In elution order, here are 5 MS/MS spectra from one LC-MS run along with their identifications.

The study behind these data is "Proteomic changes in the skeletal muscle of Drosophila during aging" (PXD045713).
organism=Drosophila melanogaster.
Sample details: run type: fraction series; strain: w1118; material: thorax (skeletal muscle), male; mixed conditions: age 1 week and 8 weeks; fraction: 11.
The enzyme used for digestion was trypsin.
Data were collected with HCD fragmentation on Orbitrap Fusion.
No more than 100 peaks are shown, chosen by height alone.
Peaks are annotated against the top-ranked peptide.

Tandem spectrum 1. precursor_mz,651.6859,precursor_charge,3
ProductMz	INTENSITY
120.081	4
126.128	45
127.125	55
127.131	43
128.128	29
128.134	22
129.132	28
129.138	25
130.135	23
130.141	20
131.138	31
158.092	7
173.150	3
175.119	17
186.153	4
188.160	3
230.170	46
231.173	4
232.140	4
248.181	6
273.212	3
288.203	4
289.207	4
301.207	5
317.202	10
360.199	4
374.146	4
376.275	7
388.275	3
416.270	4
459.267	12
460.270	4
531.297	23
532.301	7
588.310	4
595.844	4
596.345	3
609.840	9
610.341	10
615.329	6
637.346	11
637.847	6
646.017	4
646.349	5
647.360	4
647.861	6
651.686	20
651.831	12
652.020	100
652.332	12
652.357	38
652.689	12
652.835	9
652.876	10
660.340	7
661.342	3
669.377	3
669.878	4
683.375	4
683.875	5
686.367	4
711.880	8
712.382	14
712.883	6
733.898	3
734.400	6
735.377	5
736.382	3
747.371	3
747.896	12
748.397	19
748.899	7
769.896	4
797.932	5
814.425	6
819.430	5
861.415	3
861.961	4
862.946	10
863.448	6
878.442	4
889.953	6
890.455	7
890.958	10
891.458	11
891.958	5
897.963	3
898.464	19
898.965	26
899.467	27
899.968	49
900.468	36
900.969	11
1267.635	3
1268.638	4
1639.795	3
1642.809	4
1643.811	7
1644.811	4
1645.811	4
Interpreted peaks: y1 175.12; y2 232.14; y3 360.20; y4 459.27; y5 588.31; y6 735.38; y9++ 647.36; y10++ 711.88; b1 317.20; b2 416.27; b3 531.30; b4 660.34; b5 747.37; b6 861.42; b7++ 609.84; b8++ 683.38; b9++ 747.90; y1-NH3 158.09; a2 388.28; p-NH3+++ 646.02; p+++ 651.69; F immonium 120.08; cleaved tag 230.17; reporter ion 126.13; reporter ion 127.13; reporter ion 127.13; reporter ion 128.13; reporter ion 128.13; reporter ion 129.13; reporter ion 129.14; reporter ion 130.14; reporter ion 130.14; reporter ion 131.14; cleaved tag 13C 231.17; y4 13C 460.27; b3 13C 532.30; b7++ 13C 610.34; p-NH3+++ 13C 646.35; y9++ 13C 647.86; b4 13C 661.34; b8++ 13C 683.88; y10++ 13C 712.38; y10++ 13C2 712.88; y6 13C 736.38; b9++ 13C 748.40; b9++ 13C2 748.90
Best candidate: (tmt)-SVDESNK(tmt)FEVQGR, 0.99
Cleavages seen: 12 of 12
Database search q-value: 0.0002
Measured neutral mass: 1952.036 Da

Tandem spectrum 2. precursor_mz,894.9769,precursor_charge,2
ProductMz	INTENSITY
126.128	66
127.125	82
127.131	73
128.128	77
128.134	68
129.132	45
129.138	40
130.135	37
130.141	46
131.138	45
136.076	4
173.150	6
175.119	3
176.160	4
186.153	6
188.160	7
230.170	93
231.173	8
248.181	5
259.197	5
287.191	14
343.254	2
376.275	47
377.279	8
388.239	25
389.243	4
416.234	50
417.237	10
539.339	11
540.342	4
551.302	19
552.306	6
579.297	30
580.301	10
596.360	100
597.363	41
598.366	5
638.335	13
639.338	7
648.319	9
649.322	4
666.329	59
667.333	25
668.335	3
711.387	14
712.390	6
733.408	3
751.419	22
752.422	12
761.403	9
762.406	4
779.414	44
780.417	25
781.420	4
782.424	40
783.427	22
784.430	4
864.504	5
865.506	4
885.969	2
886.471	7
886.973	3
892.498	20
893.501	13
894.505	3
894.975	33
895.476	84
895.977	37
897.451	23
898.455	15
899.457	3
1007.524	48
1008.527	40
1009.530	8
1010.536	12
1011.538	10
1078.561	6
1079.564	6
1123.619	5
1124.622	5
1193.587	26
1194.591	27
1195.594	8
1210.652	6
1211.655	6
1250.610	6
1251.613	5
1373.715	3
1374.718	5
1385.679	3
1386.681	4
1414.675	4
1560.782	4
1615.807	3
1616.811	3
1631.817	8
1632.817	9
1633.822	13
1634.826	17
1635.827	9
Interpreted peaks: y1 376.28; y2 539.34; y3 596.36; y4 711.39; y5 782.42; y6 897.45; y7 1010.54; y8 1123.62; y9 1210.65; y10 1373.72; b1 287.19; b2 416.23; b3 579.30; b4 666.33; b5 779.41; b6 892.50; b7 1007.52; b8 1078.56; b9 1193.59; b10 1250.61; b4-H2O 648.32; b5-H2O 761.40; a1 259.20; a2 388.24; a3 551.30; a4 638.34; a5 751.42; a6 864.50; p-H2O++ 885.97; p++ 894.98; Y immonium 136.08; cleaved tag 230.17; reporter ion 126.13; reporter ion 127.13; reporter ion 127.13; reporter ion 128.13; reporter ion 128.13; reporter ion 129.13; reporter ion 129.14; reporter ion 130.14; reporter ion 130.14; reporter ion 131.14; cleaved tag 13C 231.17; y1 13C 377.28; a2 13C 389.24; b2 13C 417.24; y2 13C 540.34; a3 13C 552.31; b3 13C 580.30; y3 13C 597.36; y3 13C2 598.37; a4 13C 639.34; b4-H2O 13C 649.32; b4 13C 667.33; b4 13C2 668.34; y4 13C 712.39; a5 13C 752.42; b5-H2O 13C 762.41; b5 13C 780.42; b5 13C2 781.42; y5 13C 783.43; y5 13C2 784.43; a6 13C 865.51; b6 13C 893.50; b6 13C2 894.51; y6 13C 898.46; y6 13C2 899.46; b7 13C 1008.53; b7 13C2 1009.53; y7 13C 1011.54; b8 13C 1079.56; y8 13C 1124.62; b9 13C 1194.59; b9 13C2 1195.59; y9 13C 1211.66; b10 13C 1251.61; y10 13C 1374.72
Best candidate: (tmt)-GEYSLIDADGYK(tmt), 0.99
Cleavages seen: 11 of 11
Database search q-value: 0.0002
Measured neutral mass: 1787.939 Da

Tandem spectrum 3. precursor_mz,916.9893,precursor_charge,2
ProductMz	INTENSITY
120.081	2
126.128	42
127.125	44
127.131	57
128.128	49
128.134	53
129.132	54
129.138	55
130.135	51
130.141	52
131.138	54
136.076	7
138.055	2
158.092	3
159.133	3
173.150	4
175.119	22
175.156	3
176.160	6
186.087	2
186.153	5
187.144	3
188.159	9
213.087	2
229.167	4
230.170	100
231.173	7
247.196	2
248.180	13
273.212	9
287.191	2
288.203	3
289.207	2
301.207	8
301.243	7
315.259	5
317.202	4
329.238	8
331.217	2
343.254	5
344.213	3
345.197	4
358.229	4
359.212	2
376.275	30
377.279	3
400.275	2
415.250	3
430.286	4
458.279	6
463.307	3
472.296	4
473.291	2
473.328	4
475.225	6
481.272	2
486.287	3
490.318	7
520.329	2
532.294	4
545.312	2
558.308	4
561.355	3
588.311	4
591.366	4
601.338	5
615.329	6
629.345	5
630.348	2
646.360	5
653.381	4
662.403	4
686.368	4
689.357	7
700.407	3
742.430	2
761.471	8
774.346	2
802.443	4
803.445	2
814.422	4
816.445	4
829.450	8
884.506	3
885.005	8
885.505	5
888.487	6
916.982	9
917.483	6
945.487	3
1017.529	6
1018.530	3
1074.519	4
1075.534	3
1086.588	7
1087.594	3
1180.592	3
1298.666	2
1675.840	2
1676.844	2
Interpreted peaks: y1 376.28; y2 490.32; y3 653.38; y4 816.45; y5 945.49; y6 1074.52; b1 329.24; b2 458.28; b3 545.31; b4 646.36; b6 888.49; b7 1017.53; b8 1180.59; y2-NH3 473.29; a1 301.24; a2 430.29; p++ 916.98; Y immonium 136.08; cleaved tag 230.17; reporter ion 126.13; reporter ion 127.13; reporter ion 127.13; reporter ion 128.13; reporter ion 128.13; reporter ion 129.13; reporter ion 129.14; reporter ion 130.14; reporter ion 130.14; reporter ion 131.14; cleaved tag 13C 231.17; y1 13C 377.28; p++ 13C 917.48; b7 13C 1018.53
Best candidate: (tmt)-VESTIEEYYNK(tmt), 0.99
Cleavages seen: 10 of 10
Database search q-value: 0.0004
Measured neutral mass: 1831.964 Da

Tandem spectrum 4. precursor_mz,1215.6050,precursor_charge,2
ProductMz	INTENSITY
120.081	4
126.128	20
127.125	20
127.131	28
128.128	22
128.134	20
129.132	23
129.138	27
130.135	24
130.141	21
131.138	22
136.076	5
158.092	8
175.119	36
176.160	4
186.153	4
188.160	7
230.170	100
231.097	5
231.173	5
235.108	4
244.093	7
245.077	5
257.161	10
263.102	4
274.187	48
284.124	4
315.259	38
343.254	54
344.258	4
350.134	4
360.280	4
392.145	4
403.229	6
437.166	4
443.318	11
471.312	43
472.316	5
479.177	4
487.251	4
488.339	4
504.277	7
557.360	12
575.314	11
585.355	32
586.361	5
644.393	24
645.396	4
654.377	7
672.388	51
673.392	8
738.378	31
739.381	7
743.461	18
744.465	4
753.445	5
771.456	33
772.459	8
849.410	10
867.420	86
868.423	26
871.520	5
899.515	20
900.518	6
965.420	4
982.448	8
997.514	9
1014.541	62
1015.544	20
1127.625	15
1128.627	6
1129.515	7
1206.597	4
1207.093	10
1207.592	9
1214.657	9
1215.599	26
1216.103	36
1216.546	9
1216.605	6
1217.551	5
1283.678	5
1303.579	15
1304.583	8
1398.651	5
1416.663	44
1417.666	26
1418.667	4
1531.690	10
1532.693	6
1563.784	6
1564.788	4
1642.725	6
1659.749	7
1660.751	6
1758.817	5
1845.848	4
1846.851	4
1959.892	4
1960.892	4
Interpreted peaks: y1 175.12; y2 274.19; y3 403.23; y4 504.28; y5 575.31; y6 738.38; y7 867.42; y8 982.45; y9 1129.52; y11 1303.58; y12 1416.66; y13 1531.69; y14 1659.75; y15 1758.82; y16 1845.85; y17 1959.89; b1 343.25; b2 471.31; b3 585.36; b4 672.39; b5 771.46; b6 899.52; b7 1014.54; b8 1127.63; b12 1563.78; y1-NH3 158.09; y2-NH3 257.16; y4-NH3 487.25; y7-H2O 849.41; y8-NH3 965.42; y12-H2O 1398.65; y14-NH3 1642.73; b4-H2O 654.38; b5-H2O 753.45; b7-NH3 997.51; b10-H2O 1283.68; a1 315.26; a2 443.32; a3 557.36; a4 644.39; a5 743.46; a6 871.52; p-H2O++ 1206.60; p-NH3++ 1207.09; p++ 1215.60; int TE 231.10; int SF 235.11; int QD 244.09; int DE 245.08; int FD 263.10; int SFD 350.13; int FDE 392.15; int SSFD 437.17; int SFDE 479.18; F immonium 120.08; Y immonium 136.08; cleaved tag 230.17; reporter ion 126.13; reporter ion 127.13; reporter ion 127.13; reporter ion 128.13; reporter ion 128.13; reporter ion 129.13; reporter ion 129.14; reporter ion 130.14; reporter ion 130.14; reporter ion 131.14; cleaved tag 13C 231.17; b1 13C 344.26; b2 13C 472.32; b3 13C 586.36; a4 13C 645.40; b4 13C 673.39; y6 13C 739.38; a5 13C 744.47; b5 13C 772.46; y7 13C 868.42; b6 13C 900.52; b7 13C 1015.54; b8 13C 1128.63; p-NH3++ 13C 1207.59; p++ 13C 1216.10; p++ 13C2 1216.61; y11 13C 1304.58; y12 13C 1417.67; y12 13C2 1418.67; y13 13C 1532.69; b12 13C 1564.79; y14 13C 1660.75; y16 13C 1846.85; y17 13C 1960.89
Best candidate: (tmt)-LQNSVQDLSSFDEYATEVR, 0.99
Cleavages seen: 17 of 18
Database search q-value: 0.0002
Measured neutral mass: 2429.195 Da

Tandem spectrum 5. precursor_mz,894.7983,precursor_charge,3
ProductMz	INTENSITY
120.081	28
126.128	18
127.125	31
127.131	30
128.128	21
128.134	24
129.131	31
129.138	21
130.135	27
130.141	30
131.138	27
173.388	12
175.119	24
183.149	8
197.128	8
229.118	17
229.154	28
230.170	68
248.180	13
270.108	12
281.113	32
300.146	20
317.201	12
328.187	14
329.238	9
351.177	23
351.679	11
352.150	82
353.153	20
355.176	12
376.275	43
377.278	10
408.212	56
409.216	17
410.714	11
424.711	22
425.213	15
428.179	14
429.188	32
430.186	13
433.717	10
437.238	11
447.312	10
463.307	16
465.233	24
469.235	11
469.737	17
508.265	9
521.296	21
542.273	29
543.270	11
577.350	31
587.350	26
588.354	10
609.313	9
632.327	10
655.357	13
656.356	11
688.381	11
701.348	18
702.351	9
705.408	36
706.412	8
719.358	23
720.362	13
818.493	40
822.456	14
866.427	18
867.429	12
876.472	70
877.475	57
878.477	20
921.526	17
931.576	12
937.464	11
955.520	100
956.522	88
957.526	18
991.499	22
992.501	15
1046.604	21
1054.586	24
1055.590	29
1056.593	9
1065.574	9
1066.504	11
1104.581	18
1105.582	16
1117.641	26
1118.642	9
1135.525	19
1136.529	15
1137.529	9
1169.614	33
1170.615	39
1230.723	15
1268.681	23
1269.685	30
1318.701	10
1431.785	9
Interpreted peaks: y1 175.12; y3 508.27; y4 609.31; y7 876.47; y8 991.50; y9 1104.58; b1 317.20; b4 632.33; b5 719.36; b6 866.43; b7 937.46; b8 1066.50; b5-CH4SO 655.36; b5-H2O 701.35; b9-H2O 1135.53; F immonium 120.08; cleaved tag 230.17; reporter ion 126.13; reporter ion 127.13; reporter ion 127.13; reporter ion 128.13; reporter ion 128.13; reporter ion 129.13; reporter ion 129.14; reporter ion 130.14; reporter ion 130.14; reporter ion 131.14; b5-CH4SO 13C 656.36; b5-H2O 13C 702.35; b5 13C 720.36; b6 13C 867.43; y7 13C 877.48; y7 13C2 878.48; y8 13C 992.50; y9 13C 1105.58; b9-H2O 13C 1136.53; b9-H2O 13C2 1137.53
Best candidate: (tmt)-SPM(ox)ASFAESVLNVIDGPITWFR, 0.99
Cleavages seen: 12 of 21
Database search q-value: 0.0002
Measured neutral mass: 2681.373 Da